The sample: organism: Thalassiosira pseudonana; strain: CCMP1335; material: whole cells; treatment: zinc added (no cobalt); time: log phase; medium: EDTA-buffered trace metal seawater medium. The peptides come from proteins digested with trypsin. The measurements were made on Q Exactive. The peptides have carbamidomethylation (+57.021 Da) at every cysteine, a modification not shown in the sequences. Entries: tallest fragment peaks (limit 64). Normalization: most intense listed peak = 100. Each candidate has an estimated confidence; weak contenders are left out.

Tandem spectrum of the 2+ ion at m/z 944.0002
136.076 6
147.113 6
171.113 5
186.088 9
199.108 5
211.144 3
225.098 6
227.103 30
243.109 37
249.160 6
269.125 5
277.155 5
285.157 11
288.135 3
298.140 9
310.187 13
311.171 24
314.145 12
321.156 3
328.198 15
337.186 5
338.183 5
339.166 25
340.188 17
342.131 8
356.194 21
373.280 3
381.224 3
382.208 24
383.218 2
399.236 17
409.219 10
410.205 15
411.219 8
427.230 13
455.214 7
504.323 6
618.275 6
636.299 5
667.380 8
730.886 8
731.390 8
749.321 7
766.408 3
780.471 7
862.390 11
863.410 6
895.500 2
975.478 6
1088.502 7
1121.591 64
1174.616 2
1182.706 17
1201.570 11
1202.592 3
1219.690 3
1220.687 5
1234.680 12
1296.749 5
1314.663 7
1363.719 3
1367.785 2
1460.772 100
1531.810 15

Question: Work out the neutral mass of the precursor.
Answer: 1885.986 Da, obtained as 2 × (m/z − 1.00728).

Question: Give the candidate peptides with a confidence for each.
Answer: ANGLAPEIPEDLYMLIK (high)

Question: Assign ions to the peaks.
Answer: 147.113 y1, 373.280 y3, 504.323 y4, 667.380 y5, 780.471 y6, 895.500 y7, 1121.591 y9, 1234.680 y10, 1363.719 y11, 1460.772 y12, 730.886 y12^2+, 1531.810 y13, 186.088 b2, 243.109 b3, 356.194 b4, 427.230 b5, 766.408 b8, 225.098 b3-H2O, 338.183 b4-H2O, 339.166 b4-NH3, 409.219 b5-H2O, 410.205 b5-NH3, 636.299 b7-NH3, 975.478 b10-NH3, 328.198 a4, 399.236 a5, 171.113 int. GL, 199.108 int. PE-CO, 211.144 int. IP, 227.103 int. PE, 249.160 int. LY-CO, 277.155 int. LY, 285.157 int. NGL, 298.140 int. APE, 340.188 int. PEI, 342.131 int. PED, 455.214 int. IPED, 618.275 int. PEDLY, 749.321 int. PEDLYM, 136.076 imm Y, 731.390 y12^2+ 13C

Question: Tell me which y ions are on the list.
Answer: y1, y3, y4, y5, y6, y7, y9, y10, y11, y12 and y13.

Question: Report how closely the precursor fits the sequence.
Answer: The theoretical m/z is 944.0002, which gives an error of 0.0 ppm.

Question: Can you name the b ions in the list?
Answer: b2, b3, b4, b5 and b8.

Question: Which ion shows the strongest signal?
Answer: The peak at m/z 1460.772 is y12: the last 12 residues (PEIPEDLYMLIK), charge 1+.